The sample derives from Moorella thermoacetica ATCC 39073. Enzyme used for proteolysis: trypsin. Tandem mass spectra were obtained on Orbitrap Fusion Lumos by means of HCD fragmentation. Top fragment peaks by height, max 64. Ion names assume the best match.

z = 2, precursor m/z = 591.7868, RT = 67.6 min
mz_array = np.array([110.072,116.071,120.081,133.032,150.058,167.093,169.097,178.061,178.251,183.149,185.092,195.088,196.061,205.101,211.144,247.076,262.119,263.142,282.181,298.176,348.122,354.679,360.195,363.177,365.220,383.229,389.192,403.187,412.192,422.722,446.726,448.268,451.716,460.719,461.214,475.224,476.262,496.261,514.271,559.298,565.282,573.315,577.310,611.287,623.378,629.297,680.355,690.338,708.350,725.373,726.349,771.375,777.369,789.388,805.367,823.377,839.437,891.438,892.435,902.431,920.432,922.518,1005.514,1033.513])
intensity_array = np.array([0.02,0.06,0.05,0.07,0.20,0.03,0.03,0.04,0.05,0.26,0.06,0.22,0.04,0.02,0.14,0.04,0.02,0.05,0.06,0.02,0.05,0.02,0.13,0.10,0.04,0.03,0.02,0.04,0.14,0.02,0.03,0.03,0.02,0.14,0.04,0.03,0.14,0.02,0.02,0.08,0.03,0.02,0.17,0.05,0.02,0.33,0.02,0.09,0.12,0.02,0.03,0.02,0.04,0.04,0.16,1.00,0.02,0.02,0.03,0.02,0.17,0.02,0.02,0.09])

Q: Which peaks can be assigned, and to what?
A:
| m/z | ion |
|---|---|
| 150.058 | y1+ |
| 263.142 | y2+ |
| 360.195 | y3+ |
| 475.224 | y4+ |
| 891.438 | y8+ |
| 195.088 | b2+ |
| 363.177 | b4+ |
| 476.262 | b5+ |
| 577.310 | b6+ |
| 708.350 | b7+ |
| 354.679 | b7++ |
| 823.377 | b8+ |
| 412.192 | b8++ |
| 920.432 | b9+ |
| 460.719 | b9++ |
| 1033.513 | b10+ |
| 559.298 | b6-H2O+ |
| 690.338 | b7-H2O+ |
| 805.367 | b8-H2O+ |
| 403.187 | b8-H2O++ |
| 451.716 | b9-H2O++ |
| 167.093 | a2+ |
| 448.268 | a5+ |
| 680.355 | a7+ |
| 892.435 | a9+ |
| 1005.514 | a10+ |
| 169.097 | internal-PA |
| 183.149 | internal-PI-CO |
| 211.144 | internal-PI |
| 247.076 | internal-MD |
| 282.181 | internal-PAL |
| 348.122 | internal-TMD |
| 383.229 | internal-PALT |
| 514.271 | internal-PALTM |
| 629.297 | internal-PALTMD |
| 110.072 | immonium H |

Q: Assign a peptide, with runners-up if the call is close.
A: GHPALTMDPIM (prob. 99%)

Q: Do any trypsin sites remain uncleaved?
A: None present.

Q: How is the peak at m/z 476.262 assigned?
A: The identity of the m/z 476.262 peak is b5+: the first 5 residues (GHPAL), charge 1+.

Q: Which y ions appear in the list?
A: y1, y2, y3, y4 and y8.